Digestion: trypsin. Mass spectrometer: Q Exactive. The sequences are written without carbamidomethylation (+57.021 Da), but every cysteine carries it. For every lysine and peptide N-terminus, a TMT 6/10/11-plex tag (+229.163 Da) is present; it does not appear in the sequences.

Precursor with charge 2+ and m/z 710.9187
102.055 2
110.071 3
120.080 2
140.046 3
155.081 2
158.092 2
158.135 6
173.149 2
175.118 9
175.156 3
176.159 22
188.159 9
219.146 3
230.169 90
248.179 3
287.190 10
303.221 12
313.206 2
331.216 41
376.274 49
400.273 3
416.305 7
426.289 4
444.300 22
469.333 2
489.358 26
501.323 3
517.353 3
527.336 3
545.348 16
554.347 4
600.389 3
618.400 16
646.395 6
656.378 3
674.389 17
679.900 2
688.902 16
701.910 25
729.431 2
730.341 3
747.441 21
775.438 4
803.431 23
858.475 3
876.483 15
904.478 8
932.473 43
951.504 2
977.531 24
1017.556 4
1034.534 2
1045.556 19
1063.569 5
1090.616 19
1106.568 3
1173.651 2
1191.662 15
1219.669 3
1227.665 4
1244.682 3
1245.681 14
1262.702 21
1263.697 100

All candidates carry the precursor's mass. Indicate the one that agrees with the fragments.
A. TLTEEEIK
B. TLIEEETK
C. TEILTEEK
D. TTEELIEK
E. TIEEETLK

Candidate A. The counts of b and y ions that match are 14 for A, 6 for B, 4 for C, 6 for D and 8 for E.

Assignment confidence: high, 99%
What each peak is: [(102.055, "E immonium"), (230.169, "tag ion"), (303.221, "a1"), (331.216, "b1"), (376.274, "y1"), (416.305, "a2"), (426.289, "b2-H2O"), (444.300, "b2"), (489.358, "y2"), (517.353, "a3"), (527.336, "b3-H2O"), (545.348, "b3"), (600.389, "y3-H2O"), (618.400, "y3"), (646.395, "a4"), (656.378, "b4-H2O"), (674.389, "b4"), (701.910, "precursor-H2O++"), (729.431, "y4-H2O"), (747.441, "y4"), (775.438, "a5"), (803.431, "b5"), (858.475, "y5-H2O"), (876.483, "y5"), (904.478, "a6"), (932.473, "b6"), (977.531, "y6"), (1017.556, "a7"), (1045.556, "b7"), (1090.616, "y7")]